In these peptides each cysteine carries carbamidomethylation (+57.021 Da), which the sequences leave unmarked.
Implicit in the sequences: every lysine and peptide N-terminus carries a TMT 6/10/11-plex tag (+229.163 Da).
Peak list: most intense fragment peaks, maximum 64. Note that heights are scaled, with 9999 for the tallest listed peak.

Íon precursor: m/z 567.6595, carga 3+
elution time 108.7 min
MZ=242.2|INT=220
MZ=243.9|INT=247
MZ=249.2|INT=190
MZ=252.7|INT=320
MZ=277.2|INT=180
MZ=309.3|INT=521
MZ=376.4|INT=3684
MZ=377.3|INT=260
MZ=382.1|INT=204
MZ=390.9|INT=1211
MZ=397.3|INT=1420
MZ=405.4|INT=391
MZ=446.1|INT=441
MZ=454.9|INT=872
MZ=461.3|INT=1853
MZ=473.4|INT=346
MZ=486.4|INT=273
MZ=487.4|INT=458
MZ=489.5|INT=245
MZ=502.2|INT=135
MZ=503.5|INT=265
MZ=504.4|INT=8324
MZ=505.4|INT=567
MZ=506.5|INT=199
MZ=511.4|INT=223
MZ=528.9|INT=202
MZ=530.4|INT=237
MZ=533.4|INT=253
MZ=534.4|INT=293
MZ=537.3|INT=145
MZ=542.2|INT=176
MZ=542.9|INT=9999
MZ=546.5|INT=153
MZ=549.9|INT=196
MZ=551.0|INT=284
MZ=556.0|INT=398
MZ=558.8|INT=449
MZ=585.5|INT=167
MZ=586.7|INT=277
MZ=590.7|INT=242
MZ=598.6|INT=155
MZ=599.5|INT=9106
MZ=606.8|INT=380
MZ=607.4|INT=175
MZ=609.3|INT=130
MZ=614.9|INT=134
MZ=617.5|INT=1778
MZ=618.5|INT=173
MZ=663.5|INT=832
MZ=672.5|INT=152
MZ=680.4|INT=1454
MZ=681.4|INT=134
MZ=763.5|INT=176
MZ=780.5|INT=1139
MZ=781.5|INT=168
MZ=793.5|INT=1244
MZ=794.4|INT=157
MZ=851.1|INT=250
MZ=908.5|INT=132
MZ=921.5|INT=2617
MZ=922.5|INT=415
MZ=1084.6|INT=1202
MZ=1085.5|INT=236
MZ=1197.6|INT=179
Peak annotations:
- y(1), 376.4
- y(2), 504.4
- y(2)(2+), 252.7
- y(3), 617.5
- y(3)(2+), 309.3
- y(4), 780.5
- y(4)(2+), 390.9
- y(5), 908.5
- y(5)(2+), 454.9
- y(6)(2+), 511.4
- b(3), 609.3
- b(4), 680.4
- b(5), 793.5
- b(5)(2+), 397.3
- b(6), 921.5
- b(6)(2+), 461.3
- b(7), 1084.6
- b(7)(2+), 542.9
- b(8), 1197.6
- b(9)(2+), 663.5
- y(2)-18, 486.4
- y(2)-17, 487.4
- b(8)(2+) or y(3)-18, 599.5
- y(1)+i, 377.3
- y(2)+i, 505.4
- y(3)+i, 618.5
- b(4)+i, 681.4
- y(4)+i, 781.5
- b(5)+i, 794.4
- b(6)+i, 922.5
- b(7)+i, 1085.5
Interpretation: ESYAIQYLQK [secure, 99%]
Mods: only the fixed ones | Chemical formula: C73[13C]8H127N15[15N]2O22 | Monoisotopic mass: 1699.9551 Da | Precursor error: +0.9 ppm | Share of listed intensity explained: 87% | Backbone bonds with an ion: 7 of 9 | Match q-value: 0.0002

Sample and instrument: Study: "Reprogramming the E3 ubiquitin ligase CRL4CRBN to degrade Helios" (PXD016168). This one is from Homo sapiens. Recorded for this sample: run type: fraction series; strain: Jurkat; material: cells; health: T-cell acute lymphoblastic leukemia cell line; time: 4 hours; tmt channels: vehicle (DMSO) x3, ALV1 1 µM, ALV2 1 µM; fraction: 9. The digestion used trypsin. The measurements used Orbitrap Fusion Lumos as the mass spectrometer and CID for fragmentation. Low-resolution MS/MS; allow 0.5 m/z on fragment masses.